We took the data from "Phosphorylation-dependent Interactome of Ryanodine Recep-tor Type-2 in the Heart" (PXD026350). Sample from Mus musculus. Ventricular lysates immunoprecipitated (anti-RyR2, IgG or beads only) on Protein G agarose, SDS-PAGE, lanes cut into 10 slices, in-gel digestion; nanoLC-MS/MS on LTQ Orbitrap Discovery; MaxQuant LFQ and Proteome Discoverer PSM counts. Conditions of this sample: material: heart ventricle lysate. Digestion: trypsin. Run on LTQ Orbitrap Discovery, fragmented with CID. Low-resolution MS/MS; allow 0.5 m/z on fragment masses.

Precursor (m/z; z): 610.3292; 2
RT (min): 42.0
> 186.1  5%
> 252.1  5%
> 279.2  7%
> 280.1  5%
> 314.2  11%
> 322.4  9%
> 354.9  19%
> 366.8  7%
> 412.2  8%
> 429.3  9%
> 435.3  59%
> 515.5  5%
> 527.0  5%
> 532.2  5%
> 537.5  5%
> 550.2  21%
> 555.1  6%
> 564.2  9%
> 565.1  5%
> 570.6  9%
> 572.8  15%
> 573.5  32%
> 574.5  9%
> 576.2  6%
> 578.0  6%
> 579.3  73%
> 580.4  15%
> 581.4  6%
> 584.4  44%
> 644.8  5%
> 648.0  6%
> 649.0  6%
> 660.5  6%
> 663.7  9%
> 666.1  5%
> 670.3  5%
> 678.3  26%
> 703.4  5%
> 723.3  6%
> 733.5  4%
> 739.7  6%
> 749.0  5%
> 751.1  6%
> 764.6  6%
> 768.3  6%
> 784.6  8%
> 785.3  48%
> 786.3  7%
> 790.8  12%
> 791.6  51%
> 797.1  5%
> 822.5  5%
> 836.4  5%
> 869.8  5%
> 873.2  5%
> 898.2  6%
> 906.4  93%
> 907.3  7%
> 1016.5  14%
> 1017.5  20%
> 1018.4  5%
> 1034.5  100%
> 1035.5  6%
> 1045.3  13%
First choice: [Carbamidomethyl]-KQDLQDLFR [0.70]; alternatively K[Carbamidomethyl]QDLQDLFR [0.15]
Localization is not certain.
Source protein: Carnitine O-palmitoyltransferase 1, muscle isoform (Cpt1b, Q924X2)
Neutral mass: 1218.644 Da
Assignments for the first candidate: [(322.4, "y2"), (435.3, "y3"), (550.2, "y4"), (678.3, "y5"), (791.6, "y6"), (906.4, "y7"), (1034.5, "y8"), (186.1, "b1"), (314.2, "b2"), (429.3, "b3"), (670.3, "b5"), (785.3, "b6"), (1045.3, "b8"), (532.2, "y4-H2O"), (660.5, "y5-H2O"), (1016.5, "y8-H2O"), (412.2, "b3-NH3"), (768.3, "b6-NH3"), (1017.5, "y8-NH3 or a8"), (786.3, "b6 M+1"), (907.3, "y7 M+1"), (1035.5, "y8 M+1")]